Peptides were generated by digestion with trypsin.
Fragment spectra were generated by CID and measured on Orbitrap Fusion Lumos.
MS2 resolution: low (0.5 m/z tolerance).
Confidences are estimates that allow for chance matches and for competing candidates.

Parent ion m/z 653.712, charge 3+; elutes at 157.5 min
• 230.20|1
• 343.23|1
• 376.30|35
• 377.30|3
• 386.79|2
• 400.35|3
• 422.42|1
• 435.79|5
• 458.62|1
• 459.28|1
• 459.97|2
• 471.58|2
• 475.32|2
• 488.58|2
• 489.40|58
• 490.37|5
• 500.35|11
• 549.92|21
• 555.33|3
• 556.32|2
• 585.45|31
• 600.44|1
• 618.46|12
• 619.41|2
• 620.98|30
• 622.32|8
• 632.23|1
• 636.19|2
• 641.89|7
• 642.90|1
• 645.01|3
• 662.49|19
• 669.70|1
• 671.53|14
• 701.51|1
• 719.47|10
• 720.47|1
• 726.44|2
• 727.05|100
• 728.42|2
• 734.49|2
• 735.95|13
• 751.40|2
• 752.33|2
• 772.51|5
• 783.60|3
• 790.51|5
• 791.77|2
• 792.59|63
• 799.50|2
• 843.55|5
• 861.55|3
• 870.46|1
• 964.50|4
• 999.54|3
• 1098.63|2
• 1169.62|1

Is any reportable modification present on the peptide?
Yes. Modification entry: a TMT 6/10/11-plex tag on the N-terminus and a TMT 6/10/11-plex tag on K16.

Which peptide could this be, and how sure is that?
(tmt)-AAGVEAAAEVAATEIK(tmt)
Probability correct: 0.99
Other candidates: none close

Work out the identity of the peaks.
376.30 = y1, 489.40 = y2, 618.46 = y3, 719.47 = y4, 790.51 = y5, 861.55 = y6, 400.35 = b7^2+, 435.79 = b8^2+, 999.54 = b9, 1098.63 = b10, 549.92 = b10^2+, 1169.62 = b11, 585.45 = b11^2+, 620.98 = b12^2+, 671.53 = b13^2+, 735.95 = b14^2+, 792.59 = b15^2+, 772.51 = y5-18, 843.55 = y6-18, 662.49 = b13-18^2+, 727.05 = b14-18^2+, 783.60 = b15-18^2+, 500.35 = b9^2+ or a4, 377.30 = y1 isotope, 490.37 = y2 isotope, 619.41 = y3 isotope, 720.47 = y4 isotope

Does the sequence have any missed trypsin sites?
No missed cleavages.

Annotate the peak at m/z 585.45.
m/z 585.45: b11^2+, the first 11 residues (AAGVEAAAEVA), charge 2+.